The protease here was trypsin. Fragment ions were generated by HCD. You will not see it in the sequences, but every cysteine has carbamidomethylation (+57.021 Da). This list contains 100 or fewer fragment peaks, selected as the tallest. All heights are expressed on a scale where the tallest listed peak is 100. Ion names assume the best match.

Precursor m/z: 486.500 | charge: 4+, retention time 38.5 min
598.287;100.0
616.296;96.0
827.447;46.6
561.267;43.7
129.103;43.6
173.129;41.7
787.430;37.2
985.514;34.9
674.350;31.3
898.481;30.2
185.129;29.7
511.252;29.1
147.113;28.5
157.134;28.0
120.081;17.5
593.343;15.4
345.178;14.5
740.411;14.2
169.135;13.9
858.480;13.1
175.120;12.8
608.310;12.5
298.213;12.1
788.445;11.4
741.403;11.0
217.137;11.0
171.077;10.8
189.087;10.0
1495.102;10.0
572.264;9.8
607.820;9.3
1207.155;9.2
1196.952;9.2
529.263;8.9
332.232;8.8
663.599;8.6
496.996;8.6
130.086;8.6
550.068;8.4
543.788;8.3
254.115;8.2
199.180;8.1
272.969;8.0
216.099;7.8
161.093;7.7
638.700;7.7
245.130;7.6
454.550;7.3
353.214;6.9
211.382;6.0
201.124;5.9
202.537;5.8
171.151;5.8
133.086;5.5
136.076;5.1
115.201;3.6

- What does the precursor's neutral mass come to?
  First m/z − 1.00728, then × 4: 1941.971 Da.

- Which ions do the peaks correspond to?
  147.113 → y1
332.232 → y3
593.343 → y5
740.411 → y6
827.447 → y7
898.481 → y8
985.514 → y9
543.788 → y10(2+)
607.820 → y12(2+)
345.178 → b3
529.263 → b5
616.296 → b6
129.103 → y1-H2O
130.086 → y1-NH3
511.252 → b5-H2O
598.287 → b6-H2O
161.093 → TS-CO internal
171.077 → TS-H2O internal
173.129 → SL-CO internal
189.087 → TS internal
201.124 → SL internal
120.081 → immonium F

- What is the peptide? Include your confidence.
  #1 KTDPSSLGATSASFNFGKK (confidence 90%)

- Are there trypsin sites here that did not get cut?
  The sequence shows 2: after K1 and K18.

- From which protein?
  Nuclear pore complex protein Nup50 (NUP50, Q9UKX7), residues 258 to 276.

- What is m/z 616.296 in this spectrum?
  The peak at m/z 616.296 comes from b6, that is, the first 6 residues (KTDPSS), charge 1+.

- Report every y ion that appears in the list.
  y1, y3, y5, y6, y7, y8, y9, y10 and y12.